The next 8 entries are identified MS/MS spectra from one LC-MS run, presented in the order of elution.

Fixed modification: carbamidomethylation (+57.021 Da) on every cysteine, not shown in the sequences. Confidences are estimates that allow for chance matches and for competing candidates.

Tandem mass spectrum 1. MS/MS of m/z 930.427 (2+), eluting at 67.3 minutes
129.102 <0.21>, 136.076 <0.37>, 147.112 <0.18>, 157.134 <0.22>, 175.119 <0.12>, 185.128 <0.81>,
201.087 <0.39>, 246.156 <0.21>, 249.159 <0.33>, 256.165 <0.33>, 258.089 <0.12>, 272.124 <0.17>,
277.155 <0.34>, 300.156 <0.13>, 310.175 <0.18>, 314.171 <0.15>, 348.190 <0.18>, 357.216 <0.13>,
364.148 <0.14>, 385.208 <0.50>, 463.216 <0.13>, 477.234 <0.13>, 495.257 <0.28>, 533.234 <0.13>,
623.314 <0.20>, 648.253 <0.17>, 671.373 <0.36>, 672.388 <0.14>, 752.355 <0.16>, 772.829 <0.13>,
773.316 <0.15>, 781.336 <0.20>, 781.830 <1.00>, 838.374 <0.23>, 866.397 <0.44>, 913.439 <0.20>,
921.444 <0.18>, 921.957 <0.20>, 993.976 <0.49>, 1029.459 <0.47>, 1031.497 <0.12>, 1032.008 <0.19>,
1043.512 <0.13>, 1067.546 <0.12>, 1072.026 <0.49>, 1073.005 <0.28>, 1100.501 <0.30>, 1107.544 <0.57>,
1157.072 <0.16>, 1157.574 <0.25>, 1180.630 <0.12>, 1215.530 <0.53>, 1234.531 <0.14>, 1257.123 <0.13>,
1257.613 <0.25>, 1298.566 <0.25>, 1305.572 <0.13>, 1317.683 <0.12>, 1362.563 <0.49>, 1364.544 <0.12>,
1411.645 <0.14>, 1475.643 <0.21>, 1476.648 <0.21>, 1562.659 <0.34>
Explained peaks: [(147.11, "y1"), (310.18, "y2"), (495.26, "y5"), (623.31, "y6"), (752.36, "y7"), (866.40, "y8"), (1029.46, "y9"), (1100.50, "y10"), (1215.53, "y11"), (1362.56, "y12"), (1475.64, "y13"), (838.37, "y15^2"), (185.13, "b2"), (256.17, "b3"), (385.21, "b4"), (129.10, "y1-18"), (1298.57, "y12-64"), (1411.65, "y13-64"), (157.13, "a2"), (272.12, "internal-AAE"), (314.17, "internal-AEI"), (136.08, "imm Y"), (1476.65, "y13 isotope")]
Putative IDs: {"LAAEIM[Oxidation]DAYNEQGGAYK": "99%"}
Modified residues: oxidation on M6
Chemical formula: C80H122N20O29S
Bonds covered: 13 of 16
Protein: Small ribosomal subunit protein uS7 (rpsG, A0A3E4IQH7)
Neutral mass: 1858.839 Da

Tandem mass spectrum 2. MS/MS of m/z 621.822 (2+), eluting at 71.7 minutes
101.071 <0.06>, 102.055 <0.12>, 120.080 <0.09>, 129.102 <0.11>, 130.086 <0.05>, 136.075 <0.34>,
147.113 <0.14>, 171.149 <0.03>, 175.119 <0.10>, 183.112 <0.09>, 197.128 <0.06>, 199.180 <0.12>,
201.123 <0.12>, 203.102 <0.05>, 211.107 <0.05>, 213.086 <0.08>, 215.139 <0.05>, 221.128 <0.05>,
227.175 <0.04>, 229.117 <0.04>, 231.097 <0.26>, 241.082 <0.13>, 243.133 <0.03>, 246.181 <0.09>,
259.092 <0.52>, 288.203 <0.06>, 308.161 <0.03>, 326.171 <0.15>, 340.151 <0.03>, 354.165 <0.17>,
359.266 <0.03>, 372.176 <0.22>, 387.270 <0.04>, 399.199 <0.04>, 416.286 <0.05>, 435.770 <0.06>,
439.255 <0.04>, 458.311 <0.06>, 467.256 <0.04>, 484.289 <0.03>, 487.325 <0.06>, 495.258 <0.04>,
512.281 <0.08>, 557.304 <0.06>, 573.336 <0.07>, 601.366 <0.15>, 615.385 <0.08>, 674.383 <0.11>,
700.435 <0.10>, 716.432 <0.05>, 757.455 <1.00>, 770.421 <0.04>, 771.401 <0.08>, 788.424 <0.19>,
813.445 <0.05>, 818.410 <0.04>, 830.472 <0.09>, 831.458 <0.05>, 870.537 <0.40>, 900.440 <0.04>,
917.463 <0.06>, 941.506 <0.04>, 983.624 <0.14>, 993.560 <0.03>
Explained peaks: [(175.12, "y1"), (288.20, "y2"), (387.27, "y3"), (458.31, "y4"), (573.34, "y5"), (674.38, "y6"), (788.42, "y7"), (917.46, "y8"), (326.17, "b3"), (770.42, "y7-18"), (771.40, "y7-17"), (900.44, "y8-17"), (557.30, "y10-18^2"), (308.16, "b3-18"), (197.13, "a2"), (101.07, "imm Q"), (102.06, "imm E")]
Putative IDs: {"[Gln->pyro-Glu]-QITENTDAVIR": "99%"}
Modified residues: cyclisation to pyroglutamate on the N-terminus
Chemical formula: C52H87N15O20
Bonds covered: 8 of 10
Neutral mass: 1241.629 Da
Likely co-fragmented peptide: EELIGVNAGIVK/2 at m/z 621.36, with y1 147.11, y2 246.18, b2 259.09, y3 359.27, b3 372.18, y4 416.29, y5 487.33, y6 601.37, y7 700.44, y8 757.46, y9 870.54, y10 983.62

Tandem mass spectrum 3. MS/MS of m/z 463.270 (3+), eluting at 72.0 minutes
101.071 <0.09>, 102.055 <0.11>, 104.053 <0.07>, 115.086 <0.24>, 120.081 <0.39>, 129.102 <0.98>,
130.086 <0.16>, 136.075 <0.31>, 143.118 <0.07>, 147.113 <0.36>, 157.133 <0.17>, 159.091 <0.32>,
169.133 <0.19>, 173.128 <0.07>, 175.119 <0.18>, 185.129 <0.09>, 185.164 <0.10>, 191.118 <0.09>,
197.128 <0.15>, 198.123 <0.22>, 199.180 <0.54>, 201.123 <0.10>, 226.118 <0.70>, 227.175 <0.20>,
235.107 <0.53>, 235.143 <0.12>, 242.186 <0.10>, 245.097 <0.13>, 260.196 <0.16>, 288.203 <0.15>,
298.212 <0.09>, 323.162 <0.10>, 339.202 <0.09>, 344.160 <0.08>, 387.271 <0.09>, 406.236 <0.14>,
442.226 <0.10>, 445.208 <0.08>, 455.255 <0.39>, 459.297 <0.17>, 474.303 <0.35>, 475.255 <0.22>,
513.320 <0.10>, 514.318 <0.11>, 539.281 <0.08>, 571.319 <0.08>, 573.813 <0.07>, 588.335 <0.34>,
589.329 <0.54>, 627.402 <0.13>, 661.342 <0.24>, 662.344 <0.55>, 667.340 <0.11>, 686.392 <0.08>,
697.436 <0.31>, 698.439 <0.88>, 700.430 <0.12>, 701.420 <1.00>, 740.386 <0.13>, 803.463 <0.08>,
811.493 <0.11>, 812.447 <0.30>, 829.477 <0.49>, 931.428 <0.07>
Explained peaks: [(175.12, "y1"), (288.20, "y2"), (387.27, "y3"), (474.30, "y4"), (589.33, "y5"), (803.46, "y7"), (573.81, "y10^2"), (242.19, "b2"), (686.39, "b6"), (571.32, "y5-18"), (104.05, "imm M")]
Putative IDs: {"LKPM[Oxidation]VTLDSVLR": "90%"}
Modified residues: oxidation on M4
Chemical formula: C61H110N16O18S
Bonds covered: 8 of 11
Neutral mass: 1386.788 Da

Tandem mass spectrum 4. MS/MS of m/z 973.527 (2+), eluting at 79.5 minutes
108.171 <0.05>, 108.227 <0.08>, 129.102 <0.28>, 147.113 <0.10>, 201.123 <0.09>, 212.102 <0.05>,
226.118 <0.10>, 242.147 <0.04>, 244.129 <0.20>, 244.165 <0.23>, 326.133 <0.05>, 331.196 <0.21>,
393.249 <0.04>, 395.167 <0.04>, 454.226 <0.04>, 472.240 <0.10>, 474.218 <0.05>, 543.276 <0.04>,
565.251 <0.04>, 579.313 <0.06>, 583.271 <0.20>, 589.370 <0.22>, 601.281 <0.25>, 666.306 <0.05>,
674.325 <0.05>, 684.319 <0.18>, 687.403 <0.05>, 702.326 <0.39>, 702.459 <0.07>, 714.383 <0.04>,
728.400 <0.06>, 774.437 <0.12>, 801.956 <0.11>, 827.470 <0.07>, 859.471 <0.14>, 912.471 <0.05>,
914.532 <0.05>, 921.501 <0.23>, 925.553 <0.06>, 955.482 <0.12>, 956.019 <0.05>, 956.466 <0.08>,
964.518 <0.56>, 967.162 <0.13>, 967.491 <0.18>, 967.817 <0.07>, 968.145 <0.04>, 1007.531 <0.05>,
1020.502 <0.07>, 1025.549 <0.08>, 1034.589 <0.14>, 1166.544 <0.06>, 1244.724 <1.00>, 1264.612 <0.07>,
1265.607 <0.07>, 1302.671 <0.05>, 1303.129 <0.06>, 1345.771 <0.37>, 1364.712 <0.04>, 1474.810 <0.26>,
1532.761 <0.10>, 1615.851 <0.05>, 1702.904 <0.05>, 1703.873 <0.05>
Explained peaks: [(147.11, "y1"), (244.17, "y2"), (331.20, "y3"), (687.40, "y7"), (774.44, "y8"), (921.50, "y9"), (1034.59, "y10"), (1244.72, "y12"), (1345.77, "y13"), (1474.81, "y14"), (801.96, "y15^2"), (859.47, "y16^2"), (472.24, "b4"), (601.28, "b5"), (702.33, "b6"), (912.47, "b8"), (1025.55, "b9"), (1615.85, "b15"), (129.10, "y1-18"), (326.13, "b3-18"), (454.23, "b4-18"), (583.27, "b5-18"), (684.32, "b6-18"), (1007.53, "b9-18"), (201.12, "a2"), (964.52, "precursor-18^2"), (244.13, "internal-DK"), (474.22, "internal-DKET")]
Putative IDs: {"EVDKETPIIFSSGLVSPK": "99%"}
Modified residues: none
Chemical formula: C88H144N20O29
Bonds covered: 12 of 17
Neutral mass: 1945.039 Da

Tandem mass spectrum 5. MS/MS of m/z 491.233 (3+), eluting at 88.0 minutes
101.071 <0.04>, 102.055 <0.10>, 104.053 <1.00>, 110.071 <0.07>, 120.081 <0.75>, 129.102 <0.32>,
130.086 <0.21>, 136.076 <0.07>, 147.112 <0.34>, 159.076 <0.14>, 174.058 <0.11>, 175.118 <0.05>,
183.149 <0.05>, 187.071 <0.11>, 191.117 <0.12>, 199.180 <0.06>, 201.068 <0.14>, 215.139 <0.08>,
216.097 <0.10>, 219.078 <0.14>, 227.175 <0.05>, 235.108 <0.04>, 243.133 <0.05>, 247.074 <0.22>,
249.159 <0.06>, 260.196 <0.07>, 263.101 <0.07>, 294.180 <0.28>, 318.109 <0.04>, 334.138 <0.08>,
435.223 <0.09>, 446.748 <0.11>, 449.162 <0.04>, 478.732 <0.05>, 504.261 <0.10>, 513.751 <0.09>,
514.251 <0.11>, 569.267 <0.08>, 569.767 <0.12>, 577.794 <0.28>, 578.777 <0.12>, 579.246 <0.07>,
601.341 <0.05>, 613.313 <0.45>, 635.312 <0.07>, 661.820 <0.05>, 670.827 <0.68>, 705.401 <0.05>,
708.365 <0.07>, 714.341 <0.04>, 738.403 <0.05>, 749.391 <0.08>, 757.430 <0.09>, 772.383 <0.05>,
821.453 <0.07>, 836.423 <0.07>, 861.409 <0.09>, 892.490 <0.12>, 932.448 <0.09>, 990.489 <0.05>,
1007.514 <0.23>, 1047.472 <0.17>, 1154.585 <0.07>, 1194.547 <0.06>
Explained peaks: [(147.11, "y1"), (294.18, "y2"), (708.37, "y5"), (821.45, "y6"), (892.49, "y7"), (446.75, "y7^2"), (1007.51, "y8"), (504.26, "y8^2"), (1154.59, "y9"), (577.79, "y9^2"), (613.31, "y10^2"), (670.83, "y11^2"), (247.07, "b2"), (318.11, "b3"), (129.10, "y1-18"), (130.09, "y1-17"), (990.49, "y8-17"), (661.82, "y11-18^2"), (219.08, "a2"), (159.08, "internal-DA-28"), (187.07, "internal-DA"), (235.11, "internal-FD-28"), (263.10, "internal-FD"), (334.14, "internal-DAF"), (449.16, "internal-DAFD"), (102.06, "imm E"), (104.05, "imm M"), (120.08, "imm F")]
Putative IDs: {"MDAFDAIREEFK": "99%"}
Modified residues: none
Chemical formula: C65H98N16O21S
Bonds covered: 9 of 11
Protein: Polyribonucleotide nucleotidyltransferase (pnp, A0A6N2RIY3)
Neutral mass: 1470.677 Da

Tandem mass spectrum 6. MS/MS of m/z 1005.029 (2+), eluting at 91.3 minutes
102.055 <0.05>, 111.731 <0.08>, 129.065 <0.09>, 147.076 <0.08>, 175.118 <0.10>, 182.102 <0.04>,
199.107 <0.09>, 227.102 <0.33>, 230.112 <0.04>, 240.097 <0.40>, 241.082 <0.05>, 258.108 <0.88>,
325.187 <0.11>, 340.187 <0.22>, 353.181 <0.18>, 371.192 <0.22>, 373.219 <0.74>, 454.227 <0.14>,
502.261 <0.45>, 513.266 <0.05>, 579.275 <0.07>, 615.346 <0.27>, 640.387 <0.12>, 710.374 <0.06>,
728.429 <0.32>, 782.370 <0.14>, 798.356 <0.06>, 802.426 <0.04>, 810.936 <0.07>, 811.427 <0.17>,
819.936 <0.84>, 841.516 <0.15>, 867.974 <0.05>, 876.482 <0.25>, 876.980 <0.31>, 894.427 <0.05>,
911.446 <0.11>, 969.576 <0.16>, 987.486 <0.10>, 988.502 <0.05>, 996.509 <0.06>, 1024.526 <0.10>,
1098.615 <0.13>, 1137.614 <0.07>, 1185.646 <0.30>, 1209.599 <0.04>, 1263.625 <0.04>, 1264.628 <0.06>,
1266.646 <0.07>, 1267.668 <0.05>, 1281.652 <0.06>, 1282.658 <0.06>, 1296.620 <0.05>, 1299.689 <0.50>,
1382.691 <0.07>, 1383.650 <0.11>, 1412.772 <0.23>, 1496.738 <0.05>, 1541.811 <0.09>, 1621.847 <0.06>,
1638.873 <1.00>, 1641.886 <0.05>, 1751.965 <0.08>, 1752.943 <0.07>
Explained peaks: [(175.12, "y1"), (373.22, "y3"), (502.26, "y4"), (615.35, "y5"), (728.43, "y6"), (841.52, "y7"), (969.58, "y8"), (1098.62, "y9"), (1185.65, "y10"), (1299.69, "y11"), (1412.77, "y12"), (1541.81, "y13"), (1638.87, "y14"), (819.94, "y14^2"), (1751.97, "y15"), (876.48, "y15^2"), (258.11, "b2"), (371.19, "b3"), (710.37, "b6"), (911.45, "b8"), (1282.66, "y11-17"), (1621.85, "y14-17"), (810.94, "y14-18^2"), (811.43, "y14-17^2"), (867.97, "y15-17^2"), (240.10, "b2-18"), (241.08, "b2-17"), (353.18, "b3-18"), (579.28, "b5-18"), (894.43, "b8-17"), (1263.63, "b11-18"), (102.06, "a1"), (230.11, "a2"), (996.51, "precursor-17^2"), (199.11, "internal-PT"), (227.10, "internal-PE"), (340.19, "internal-LPE"), (454.23, "internal-PELN"), (876.98, "y15^2 isotope"), (1264.63, "b11-18 isotope")]
Putative IDs: {"EQLPELNSEQILLEPTR": "99%"}
Modified residues: none
Chemical formula: C87H145N23O31
Bonds covered: 14 of 16
Neutral mass: 2008.043 Da

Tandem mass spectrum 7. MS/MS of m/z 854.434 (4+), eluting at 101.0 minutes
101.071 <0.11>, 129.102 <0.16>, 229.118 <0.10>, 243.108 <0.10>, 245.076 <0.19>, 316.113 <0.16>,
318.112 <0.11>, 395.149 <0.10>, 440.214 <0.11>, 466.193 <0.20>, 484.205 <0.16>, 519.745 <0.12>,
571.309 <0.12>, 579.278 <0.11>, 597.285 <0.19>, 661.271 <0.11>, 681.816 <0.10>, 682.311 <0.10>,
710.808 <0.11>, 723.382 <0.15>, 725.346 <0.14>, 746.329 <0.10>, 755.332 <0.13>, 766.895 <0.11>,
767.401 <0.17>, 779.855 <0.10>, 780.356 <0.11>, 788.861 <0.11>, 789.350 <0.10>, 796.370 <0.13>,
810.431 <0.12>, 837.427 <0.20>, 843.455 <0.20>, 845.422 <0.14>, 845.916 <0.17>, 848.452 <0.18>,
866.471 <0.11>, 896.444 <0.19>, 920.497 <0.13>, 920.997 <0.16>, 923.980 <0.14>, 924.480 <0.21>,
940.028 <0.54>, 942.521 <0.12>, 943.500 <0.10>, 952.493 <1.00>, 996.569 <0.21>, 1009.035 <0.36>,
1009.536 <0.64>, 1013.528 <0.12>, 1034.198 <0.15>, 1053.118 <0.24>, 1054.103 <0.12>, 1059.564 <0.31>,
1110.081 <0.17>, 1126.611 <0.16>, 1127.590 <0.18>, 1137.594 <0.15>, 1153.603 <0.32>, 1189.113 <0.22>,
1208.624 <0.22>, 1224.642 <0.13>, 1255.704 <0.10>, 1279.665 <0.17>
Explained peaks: [(866.47, "y16^2"), (923.98, "y17^2"), (952.49, "y18^2"), (1009.04, "y19^2"), (1059.56, "y20^2"), (1110.08, "y21^2"), (1153.60, "y22^2"), (1189.11, "y23^2"), (1224.64, "y24^2"), (245.08, "b2"), (316.11, "b3"), (484.21, "b5"), (597.29, "b6"), (725.35, "b7"), (129.10, "y1-18"), (1255.70, "y12-64"), (920.50, "y18-64^2"), (943.50, "y18-18^2"), (1279.67, "y25-18^2"), (395.15, "b4-18"), (466.19, "b5-18"), (579.28, "b6-18"), (101.07, "imm Q"), (921.00, "y18-64^2 isotope"), (924.48, "y17^2 isotope"), (1009.54, "y19^2 isotope")]
Putative IDs: {"EDAPAIQNQAASTTLGDIDALAALKEQM[Oxidation]EAGKK": "90%"}
Modified residues: oxidation on M28
Chemical formula: C143H240N40O54S
Bonds covered: 14 of 32
Neutral mass: 3413.707 Da

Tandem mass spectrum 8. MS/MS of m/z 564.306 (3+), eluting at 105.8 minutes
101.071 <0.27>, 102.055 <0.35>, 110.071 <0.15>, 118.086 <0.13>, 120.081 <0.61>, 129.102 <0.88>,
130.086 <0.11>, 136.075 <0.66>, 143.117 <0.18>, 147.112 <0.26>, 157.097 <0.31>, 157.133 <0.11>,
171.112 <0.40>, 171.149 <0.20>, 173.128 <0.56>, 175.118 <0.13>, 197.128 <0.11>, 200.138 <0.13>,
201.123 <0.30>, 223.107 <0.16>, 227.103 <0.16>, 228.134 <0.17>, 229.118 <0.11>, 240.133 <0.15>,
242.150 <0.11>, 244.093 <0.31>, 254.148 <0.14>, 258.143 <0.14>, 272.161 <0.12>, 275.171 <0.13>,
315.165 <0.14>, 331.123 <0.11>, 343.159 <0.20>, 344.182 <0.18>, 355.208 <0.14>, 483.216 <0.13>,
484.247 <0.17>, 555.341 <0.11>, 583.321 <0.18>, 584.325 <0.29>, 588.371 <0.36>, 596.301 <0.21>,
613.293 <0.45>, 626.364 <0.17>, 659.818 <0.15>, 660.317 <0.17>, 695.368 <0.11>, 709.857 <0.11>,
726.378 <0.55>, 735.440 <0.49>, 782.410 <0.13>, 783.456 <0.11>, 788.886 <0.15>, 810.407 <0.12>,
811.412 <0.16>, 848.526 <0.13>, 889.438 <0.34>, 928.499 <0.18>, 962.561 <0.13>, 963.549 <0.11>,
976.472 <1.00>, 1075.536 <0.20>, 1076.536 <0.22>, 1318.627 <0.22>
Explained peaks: [(147.11, "y1"), (275.17, "y2"), (588.37, "y5"), (735.44, "y6"), (848.53, "y7"), (962.56, "y8"), (157.10, "b2"), (130.09, "y1-17"), (483.22, "b5-18"), (129.10, "a2"), (258.14, "a3"), (331.12, "internal-SQD"), (343.16, "internal-DLN"), (101.07, "imm Q"), (102.06, "imm E"), (120.08, "imm F")]
Putative IDs: {"GVESQDLNIFSLIQK": "99%"}
Modified residues: none
Chemical formula: C75H123N19O25
Bonds covered: 7 of 14
Neutral mass: 1689.896 Da
Likely co-fragmented peptide: IGTVGDAVSYIEEHAK/3 at m/z 563.62, with b2 171.11, b3 272.16, y3 355.21, y4 484.25, y5 613.29, y6 726.38, y7 889.44, y8 976.47, y9 1075.54, y12 1318.63

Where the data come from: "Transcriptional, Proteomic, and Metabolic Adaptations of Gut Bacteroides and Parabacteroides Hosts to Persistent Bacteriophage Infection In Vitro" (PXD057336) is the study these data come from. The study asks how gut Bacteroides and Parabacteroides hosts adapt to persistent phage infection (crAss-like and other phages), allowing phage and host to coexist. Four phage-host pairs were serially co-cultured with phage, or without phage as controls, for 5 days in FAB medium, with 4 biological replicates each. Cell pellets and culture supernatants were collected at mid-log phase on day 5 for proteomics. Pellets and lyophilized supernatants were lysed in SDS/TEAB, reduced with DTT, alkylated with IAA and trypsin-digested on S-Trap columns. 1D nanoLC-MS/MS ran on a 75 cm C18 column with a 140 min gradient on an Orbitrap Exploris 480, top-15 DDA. The protease used was trypsin. Note that the data were acquired on Orbitrap Exploris 480 with HCD fragmentation.